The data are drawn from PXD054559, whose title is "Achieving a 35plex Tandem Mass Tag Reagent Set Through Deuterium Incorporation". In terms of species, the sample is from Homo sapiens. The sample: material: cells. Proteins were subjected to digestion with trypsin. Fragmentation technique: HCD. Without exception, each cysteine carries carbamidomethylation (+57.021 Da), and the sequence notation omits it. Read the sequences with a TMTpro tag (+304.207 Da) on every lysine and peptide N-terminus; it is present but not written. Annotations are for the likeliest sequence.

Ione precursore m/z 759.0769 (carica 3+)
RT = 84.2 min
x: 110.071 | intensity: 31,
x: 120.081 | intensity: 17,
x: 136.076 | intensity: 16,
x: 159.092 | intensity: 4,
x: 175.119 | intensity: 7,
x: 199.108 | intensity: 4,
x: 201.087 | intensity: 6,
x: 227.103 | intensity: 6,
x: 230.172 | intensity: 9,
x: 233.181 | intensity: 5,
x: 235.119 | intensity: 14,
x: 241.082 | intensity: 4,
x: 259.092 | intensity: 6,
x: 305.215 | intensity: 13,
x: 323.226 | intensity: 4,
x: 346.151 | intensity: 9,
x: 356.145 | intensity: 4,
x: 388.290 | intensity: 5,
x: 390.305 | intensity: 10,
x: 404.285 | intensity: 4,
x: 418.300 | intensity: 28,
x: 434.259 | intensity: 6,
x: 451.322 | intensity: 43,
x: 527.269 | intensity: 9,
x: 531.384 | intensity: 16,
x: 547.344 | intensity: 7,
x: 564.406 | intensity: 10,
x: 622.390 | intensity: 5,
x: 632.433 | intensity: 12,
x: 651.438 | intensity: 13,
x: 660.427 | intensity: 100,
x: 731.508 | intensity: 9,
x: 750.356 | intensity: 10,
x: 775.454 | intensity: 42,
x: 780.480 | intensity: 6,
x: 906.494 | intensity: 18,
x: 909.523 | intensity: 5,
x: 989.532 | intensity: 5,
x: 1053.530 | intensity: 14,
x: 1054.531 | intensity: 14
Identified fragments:
451.322	y1 +K
564.406	y2 +L
651.438	y3 +S
780.480	y4 +E
909.523	y5 +E
434.259	b1 +E
547.344	b2 +L
660.427	b3 +L
775.454	b4 +D
906.494	b5 +M
1053.530	b6 +M[Oxidation]
989.532	b6-CH4SO
632.433	a3
201.087	int(AE)
241.082	int(EE-H2O)
259.092	int(EE)
305.215	whole tag
1054.531	b6+i
Assignment: ELLDMM[Oxidation]IAEEESLK
Est. probability: 98%
Other possibilities: none
Formula: C86[13C]14H169N17[15N]4O33S2; Calculated monoisotopic mass: 2274.1984 Da; Matched intensity: 59%; Bond coverage: 11 of 13; Taxon: Homo sapiens; Order not shown by the fragments: I7-E9